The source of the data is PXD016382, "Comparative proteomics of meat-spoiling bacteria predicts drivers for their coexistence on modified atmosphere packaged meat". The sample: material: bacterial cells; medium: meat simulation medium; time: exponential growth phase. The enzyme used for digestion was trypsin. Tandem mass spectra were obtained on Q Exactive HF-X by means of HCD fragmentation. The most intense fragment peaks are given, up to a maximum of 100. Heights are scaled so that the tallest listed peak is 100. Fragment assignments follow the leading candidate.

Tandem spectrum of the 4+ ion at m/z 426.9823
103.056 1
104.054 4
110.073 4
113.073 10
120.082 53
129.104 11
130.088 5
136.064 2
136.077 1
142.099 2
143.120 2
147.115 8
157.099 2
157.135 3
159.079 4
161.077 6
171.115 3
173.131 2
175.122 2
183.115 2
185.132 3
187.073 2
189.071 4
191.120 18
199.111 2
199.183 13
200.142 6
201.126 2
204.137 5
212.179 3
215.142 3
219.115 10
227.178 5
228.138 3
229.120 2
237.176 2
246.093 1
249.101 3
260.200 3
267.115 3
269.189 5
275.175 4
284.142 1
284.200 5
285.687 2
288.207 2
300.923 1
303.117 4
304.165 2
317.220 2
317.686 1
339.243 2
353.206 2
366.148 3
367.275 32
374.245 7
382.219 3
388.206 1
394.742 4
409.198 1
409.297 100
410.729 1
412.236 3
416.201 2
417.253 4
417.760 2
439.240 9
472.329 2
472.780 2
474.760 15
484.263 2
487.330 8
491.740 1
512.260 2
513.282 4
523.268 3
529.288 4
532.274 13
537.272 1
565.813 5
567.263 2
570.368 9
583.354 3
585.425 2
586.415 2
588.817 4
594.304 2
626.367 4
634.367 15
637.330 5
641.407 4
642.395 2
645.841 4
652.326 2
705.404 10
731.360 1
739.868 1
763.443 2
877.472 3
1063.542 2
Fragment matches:
mz,ion
474.76,y10(2+)
199.18,a2
532.27,y11(2+)
129.10,y1-H2O
439.24,y9(2+)
147.12,y1
200.14,y2-H2O
227.18,b2
130.09,y1-NH3
284.20,b3
637.33,y13-NH3(2+)
626.37,y6
529.29,b5
513.28,y5
275.18,y3
588.82,y12(2+)
104.05,immonium M
303.12,internal GMN
110.07,immonium H
645.84,y13(2+)
382.22,y7(2+)
523.27,y11-H2O(2+)
877.47,y9
412.24,y4
201.13,y2-NH3
416.20,internal LGMN
1063.54,y11
512.26,b5-NH3
731.36,y15-NH3(2+)
410.73,y8(2+)
739.87,y15(2+)
Call: ILGMNLDAGGHLTHGAK
Confidence: 99%
Modified residues: none | Bond coverage: 14 of 16 | Precursor neutral mass: 1703.900 Da | Residues the ladder does not order: G15-A16
Likely co-fragmented peptide: FAM[+15.9949]IGLGK, 2+, precursor 426.74. Ions: y2 204.14, b2 219.12, y3 317.22, y4 374.25, y5 487.33, y6 634.37, y7 705.40